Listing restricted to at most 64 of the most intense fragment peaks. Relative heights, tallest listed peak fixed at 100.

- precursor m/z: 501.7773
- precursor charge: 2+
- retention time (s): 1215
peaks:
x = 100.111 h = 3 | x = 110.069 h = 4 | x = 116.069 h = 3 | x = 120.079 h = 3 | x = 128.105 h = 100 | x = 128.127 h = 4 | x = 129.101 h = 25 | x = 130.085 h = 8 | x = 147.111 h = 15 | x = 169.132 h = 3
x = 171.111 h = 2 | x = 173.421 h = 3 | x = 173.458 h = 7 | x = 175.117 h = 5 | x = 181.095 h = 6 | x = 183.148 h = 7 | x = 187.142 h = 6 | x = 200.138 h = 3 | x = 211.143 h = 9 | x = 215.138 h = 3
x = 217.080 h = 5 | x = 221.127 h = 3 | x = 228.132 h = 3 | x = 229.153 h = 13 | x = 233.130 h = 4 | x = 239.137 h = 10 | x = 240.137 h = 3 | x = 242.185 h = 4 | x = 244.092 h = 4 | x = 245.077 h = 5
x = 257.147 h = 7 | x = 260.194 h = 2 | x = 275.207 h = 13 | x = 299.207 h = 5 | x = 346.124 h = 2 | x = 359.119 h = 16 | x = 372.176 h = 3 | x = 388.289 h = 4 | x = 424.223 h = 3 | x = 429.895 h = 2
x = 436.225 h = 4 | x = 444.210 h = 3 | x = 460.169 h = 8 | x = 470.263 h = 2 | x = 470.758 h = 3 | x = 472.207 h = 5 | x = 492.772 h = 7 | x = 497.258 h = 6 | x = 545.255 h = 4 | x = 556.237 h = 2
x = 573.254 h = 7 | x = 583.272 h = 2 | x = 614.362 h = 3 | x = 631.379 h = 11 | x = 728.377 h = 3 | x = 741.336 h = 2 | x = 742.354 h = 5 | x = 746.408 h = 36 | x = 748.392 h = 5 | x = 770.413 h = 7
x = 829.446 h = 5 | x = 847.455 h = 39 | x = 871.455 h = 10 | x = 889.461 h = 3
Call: (ac)-ITDENLKK
Confidence: 0.75
Precursor neutral mass: 1001.540 Da
Fragment ions:
y1: 147.111
y2: 275.207
y3: 388.289
y5: 631.379
y6: 746.408
y7: 847.455
y7++: 424.223
b2: 257.147
b3: 372.176
y1-H2O: 129.101
y1-NH3: 130.085
y5-NH3: 614.362
y7-H2O: 829.446
b2-H2O: 239.137
a1: 128.105
a2: 229.153
prec-H2O++: 492.772
int. NL-CO: 200.138
int. TD: 217.080
int. NL: 228.132
int. LK: 242.185
int. EN: 244.092
int. DE: 245.077
int. TDE: 346.124
int. DEN: 359.119
int. TDEN: 460.169

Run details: Taxonomy: Fusobacterium nucleatum subsp. nucleatum ATCC 23726. Recorded for this sample: strain: ATCC 23726. The proteins were cleaved with trypsin. Instrument: Orbitrap Fusion (fragmentation by HCD).